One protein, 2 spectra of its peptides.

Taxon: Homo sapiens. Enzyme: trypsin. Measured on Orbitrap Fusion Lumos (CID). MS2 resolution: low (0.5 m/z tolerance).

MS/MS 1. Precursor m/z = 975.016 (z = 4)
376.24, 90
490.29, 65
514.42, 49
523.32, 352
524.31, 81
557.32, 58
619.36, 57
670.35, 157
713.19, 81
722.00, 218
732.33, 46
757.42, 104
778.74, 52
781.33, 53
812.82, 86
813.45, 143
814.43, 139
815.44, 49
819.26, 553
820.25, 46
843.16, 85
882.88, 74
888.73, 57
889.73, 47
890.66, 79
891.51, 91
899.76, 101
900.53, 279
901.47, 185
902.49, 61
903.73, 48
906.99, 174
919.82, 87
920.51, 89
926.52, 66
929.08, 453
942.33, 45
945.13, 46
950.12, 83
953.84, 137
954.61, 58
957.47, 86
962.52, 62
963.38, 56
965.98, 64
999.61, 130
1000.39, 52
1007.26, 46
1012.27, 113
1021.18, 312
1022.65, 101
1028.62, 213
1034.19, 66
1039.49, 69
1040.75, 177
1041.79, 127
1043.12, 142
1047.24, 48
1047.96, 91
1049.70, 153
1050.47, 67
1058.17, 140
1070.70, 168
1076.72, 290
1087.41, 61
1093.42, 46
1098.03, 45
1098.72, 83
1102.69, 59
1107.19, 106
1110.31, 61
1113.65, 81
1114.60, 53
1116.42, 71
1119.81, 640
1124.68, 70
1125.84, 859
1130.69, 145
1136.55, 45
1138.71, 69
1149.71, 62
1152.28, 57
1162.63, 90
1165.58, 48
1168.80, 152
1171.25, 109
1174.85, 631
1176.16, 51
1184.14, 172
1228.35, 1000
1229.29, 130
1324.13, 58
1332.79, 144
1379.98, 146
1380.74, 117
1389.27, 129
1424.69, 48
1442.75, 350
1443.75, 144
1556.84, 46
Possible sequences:
1. LSGSARPQELVGTFIQQEVGK[TMT6plex]PEDEASGSFFK[TMT6plex], 0.99
Ion assignments: 376.24 [y1+] | 523.32 [y2+] | 524.31 [y2+ isotope] | 670.35 [y3+] | 722.00 [y11++] | 757.42 [y4+] | 814.43 [y5+] | 815.44 [y5+ isotope] | 819.26 [b21+++] | 843.16 [b16++] | 900.53 [y12++] | 901.47 [y6+] | 902.49 [y6+ isotope] | 906.99 [b17++] | 926.52 [b9+] | 929.08 [y13++] | 962.52 [b18-H2O++] | 999.61 [b26+++] | 1021.18 [b19++] | 1039.49 [b10+] | 1040.75 [b20-H2O++] | 1043.12 [y15++] | 1049.70 [b20++] | 1107.19 [y16++] | 1125.84 [b30+++] | 1138.71 [b11+] | 1171.25 [y17++] | 1174.85 [b31+++] | 1228.35 [b21++] | 1424.69 [y11-H2O+] | 1442.75 [y11+] | 1556.84 [b15+]

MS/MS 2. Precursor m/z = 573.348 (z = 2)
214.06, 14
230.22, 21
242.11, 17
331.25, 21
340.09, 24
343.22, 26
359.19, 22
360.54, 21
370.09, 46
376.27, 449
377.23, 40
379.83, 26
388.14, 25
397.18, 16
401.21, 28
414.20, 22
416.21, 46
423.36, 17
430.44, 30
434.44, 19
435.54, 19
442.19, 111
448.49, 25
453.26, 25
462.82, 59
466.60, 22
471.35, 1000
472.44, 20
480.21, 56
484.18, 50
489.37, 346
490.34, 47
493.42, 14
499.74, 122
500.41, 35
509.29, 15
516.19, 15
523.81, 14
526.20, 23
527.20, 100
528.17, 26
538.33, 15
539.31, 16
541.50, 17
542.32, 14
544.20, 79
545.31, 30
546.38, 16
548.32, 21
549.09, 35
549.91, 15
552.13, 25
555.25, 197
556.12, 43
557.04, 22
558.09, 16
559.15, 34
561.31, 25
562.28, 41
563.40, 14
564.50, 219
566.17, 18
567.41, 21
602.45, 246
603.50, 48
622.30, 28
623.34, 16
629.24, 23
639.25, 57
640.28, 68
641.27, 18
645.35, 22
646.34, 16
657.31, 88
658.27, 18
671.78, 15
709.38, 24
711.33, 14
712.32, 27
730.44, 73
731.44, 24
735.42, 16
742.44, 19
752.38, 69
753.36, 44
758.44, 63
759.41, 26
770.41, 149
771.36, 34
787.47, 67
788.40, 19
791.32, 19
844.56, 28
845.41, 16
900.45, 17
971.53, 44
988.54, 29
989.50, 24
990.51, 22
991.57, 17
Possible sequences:
1. FGPGGQLIK[TMT6plex], 0.99
Ion assignments: 359.19 [b4+] | 376.27 [y1+] | 377.23 [y1+ isotope] | 416.21 [b5+] | 471.35 [y2-H2O+ or y7++] | 489.37 [y2+] | 490.34 [y2+ isotope] | 499.74 [y8++] | 526.20 [b6-H2O+] | 527.20 [b6-NH3+] | 528.17 [b6-NH3+ isotope] | 544.20 [b6+] | 545.31 [b6+ isotope] | 564.50 [p-H2O++] | 602.45 [y3+] | 603.50 [y3+ isotope] | 639.25 [b7-H2O+] | 640.28 [b7-NH3+] | 641.27 [b7-NH3+ isotope] | 657.31 [b7+] | 658.27 [b7+ isotope] | 730.44 [y4+] | 731.44 [y4+ isotope] | 752.38 [b8-H2O+] | 770.41 [b8+] | 771.36 [b8+ isotope] | 787.47 [y5+] | 788.40 [y5+ isotope] | 844.56 [y6+] | 845.41 [y6+ isotope]

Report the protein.
Protein transport protein Sec16A (SEC16A, O15027).